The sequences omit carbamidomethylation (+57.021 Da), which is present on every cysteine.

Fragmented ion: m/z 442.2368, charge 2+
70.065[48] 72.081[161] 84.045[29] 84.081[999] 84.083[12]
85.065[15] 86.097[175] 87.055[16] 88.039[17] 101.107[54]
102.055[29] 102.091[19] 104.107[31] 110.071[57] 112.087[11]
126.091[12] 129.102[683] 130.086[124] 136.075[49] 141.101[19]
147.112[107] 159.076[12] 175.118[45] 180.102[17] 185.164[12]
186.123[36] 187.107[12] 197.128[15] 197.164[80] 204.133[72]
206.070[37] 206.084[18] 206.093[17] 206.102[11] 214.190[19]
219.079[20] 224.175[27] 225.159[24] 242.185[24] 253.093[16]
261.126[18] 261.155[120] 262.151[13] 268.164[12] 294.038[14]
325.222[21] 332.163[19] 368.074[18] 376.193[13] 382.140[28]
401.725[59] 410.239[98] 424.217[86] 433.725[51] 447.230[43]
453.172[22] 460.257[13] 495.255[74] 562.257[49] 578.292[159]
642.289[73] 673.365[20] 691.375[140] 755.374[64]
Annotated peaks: 84.08: immonium K-NH3, 129.10: y1-H2O, 86.10: immonium L/I, 578.29: y6-CH4SO, 691.38: y7-CH4SO, 130.09: y1-NH3, 261.16: y3, 147.11: y1, 410.24: p-CH4SO^2, 424.22: y4, 495.26: y5, 642.29: y6, 204.13: y2, 755.37: y7, 101.11: a1, 433.73: p-NH3^2, 136.08: immonium Y, 186.12: y2-H2O, 382.14: int M[Oxidation]AY, 224.18: b2-H2O, 225.16: b2-NH3, 242.19: b2, 325.22: b3-CH4SO, 673.37: b7-CH4SO, 332.16: b6-NH3^2, 214.19: a2, 460.26: b4, 187.11: y2-NH3
First choice: KLM[Oxidation]AYGGK (confidence 0.99)
Modifications: oxidation on M3; Calculated mass: 882.4633 Da; Mass error: -4.8 ppm; Explained intensity: 76%; Bond coverage: 7 of 7; Organism: Mus musculus

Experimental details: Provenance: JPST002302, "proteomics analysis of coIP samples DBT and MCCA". Sample species: Mus musculus. Recorded for this sample: genotype: wild type; treatment: anti-MCCA antibody pull-down. Protease used: trypsin. Spectra from Q Exactive, fragmentation method HCD.